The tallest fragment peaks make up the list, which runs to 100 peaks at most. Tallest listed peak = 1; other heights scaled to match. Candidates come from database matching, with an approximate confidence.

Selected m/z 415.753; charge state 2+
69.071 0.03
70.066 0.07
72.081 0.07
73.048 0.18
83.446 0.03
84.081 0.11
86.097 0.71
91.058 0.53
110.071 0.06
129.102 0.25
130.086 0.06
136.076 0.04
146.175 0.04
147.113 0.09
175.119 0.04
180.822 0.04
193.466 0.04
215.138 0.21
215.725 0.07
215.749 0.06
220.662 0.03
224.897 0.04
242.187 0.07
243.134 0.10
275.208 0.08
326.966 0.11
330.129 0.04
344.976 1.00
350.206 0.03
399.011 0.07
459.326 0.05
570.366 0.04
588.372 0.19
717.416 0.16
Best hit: IEEALKK
Certainty: 99%
Modified residues: none
Elemental formula: C37H67N9O12
Theoretical neutral mass: 829.4909 Da
Explained intensity: 45%
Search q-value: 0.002
Taxon: Segatella baroniae
Neutral mass: 829.491 Da
Residues whose order the peaks leave open: A4-L5
Peak labels: 147.113 y1, 275.208 y2, 459.326 y4, 588.372 y5, 717.416 y6, 243.134 b2, 129.102 y1-H2O, 130.086 y1-NH3, 570.366 y5-H2O, 350.206 y6-H2O 2+, 215.138 a2, 330.129 int EEA, 84.081 Imm-K-NH3, 86.097 Imm-L/I

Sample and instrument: organism=Segatella baroniae B14. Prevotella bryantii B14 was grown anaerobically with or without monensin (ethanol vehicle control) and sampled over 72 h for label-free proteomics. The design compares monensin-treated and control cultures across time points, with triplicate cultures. Protease used: trypsin. The instrument in this experiment was Q Exactive HF; ions were fragmented by HCD.